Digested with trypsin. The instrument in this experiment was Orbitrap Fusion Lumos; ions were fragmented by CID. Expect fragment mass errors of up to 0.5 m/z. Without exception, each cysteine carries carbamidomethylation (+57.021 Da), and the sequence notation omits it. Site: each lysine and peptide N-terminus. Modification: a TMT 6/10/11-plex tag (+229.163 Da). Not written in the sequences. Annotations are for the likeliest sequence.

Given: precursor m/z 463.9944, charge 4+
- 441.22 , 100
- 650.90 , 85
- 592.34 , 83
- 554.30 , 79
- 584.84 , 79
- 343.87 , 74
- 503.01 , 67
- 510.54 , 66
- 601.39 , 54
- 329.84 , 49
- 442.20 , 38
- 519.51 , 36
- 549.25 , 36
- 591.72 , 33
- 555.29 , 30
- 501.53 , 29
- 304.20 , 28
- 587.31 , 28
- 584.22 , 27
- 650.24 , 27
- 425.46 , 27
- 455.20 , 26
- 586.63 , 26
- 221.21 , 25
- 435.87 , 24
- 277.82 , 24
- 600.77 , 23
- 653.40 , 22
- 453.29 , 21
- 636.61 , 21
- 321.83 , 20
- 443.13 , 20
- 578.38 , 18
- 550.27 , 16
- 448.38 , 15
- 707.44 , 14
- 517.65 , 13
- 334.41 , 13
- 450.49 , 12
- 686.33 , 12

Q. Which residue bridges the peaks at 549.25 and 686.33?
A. A residue mass of 137.06, that of histidine (H), matches the observed gap of 137.08.

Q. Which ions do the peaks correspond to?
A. 304.20 = y2, 441.22 = y3, 221.21 = y3^2+, 554.30 = y4, 277.82 = y4^2+, 653.40 = y5, 503.01 = y8^2+, 584.22 = y9^2+, 435.87 = y10^3+, 448.38 = b2, 549.25 = b3, 686.33 = b4, 343.87 = b4^2+, 425.46 = b5^2+, 519.51 = b7^2+, 600.77 = b8^2+, 650.24 = b9^2+, 442.20 = y3 isotope, 550.27 = b3 isotope, 555.29 = y4 isotope

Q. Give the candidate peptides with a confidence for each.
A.
1. AFTHYSTYVLHER (almost certain, 99%)